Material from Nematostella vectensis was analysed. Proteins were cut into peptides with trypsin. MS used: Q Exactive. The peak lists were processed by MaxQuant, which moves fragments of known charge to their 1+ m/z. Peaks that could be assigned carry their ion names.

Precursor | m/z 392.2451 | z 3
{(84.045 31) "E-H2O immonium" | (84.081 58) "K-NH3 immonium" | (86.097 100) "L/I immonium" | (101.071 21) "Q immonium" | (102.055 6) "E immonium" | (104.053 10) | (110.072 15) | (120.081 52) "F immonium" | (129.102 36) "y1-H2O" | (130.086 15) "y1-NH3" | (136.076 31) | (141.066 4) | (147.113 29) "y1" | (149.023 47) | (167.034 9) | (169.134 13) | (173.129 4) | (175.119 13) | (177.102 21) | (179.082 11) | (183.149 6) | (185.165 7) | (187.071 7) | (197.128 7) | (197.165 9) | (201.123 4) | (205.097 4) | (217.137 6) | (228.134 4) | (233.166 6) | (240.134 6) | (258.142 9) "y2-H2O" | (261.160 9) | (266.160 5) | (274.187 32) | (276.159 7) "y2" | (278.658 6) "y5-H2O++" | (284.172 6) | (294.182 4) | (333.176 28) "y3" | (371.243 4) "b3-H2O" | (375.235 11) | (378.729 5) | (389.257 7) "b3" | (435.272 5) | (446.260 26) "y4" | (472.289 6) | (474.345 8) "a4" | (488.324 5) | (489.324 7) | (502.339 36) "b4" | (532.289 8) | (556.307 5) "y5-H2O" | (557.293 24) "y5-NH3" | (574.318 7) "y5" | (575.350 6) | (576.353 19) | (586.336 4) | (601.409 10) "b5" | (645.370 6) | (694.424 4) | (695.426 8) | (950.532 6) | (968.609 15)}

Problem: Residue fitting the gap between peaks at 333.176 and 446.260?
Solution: The observed gap, 113.084, agrees with the residue mass of leucine or isoleucine (L/I), 113.084.

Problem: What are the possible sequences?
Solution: KLFLVQLGEK (firm)

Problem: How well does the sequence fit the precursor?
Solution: Calc. m/z 392.2447, error +1.1 ppm.

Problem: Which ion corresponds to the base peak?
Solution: At m/z 86.097 the ion is L/I immonium, which denotes the immonium ion of leucine or isoleucine.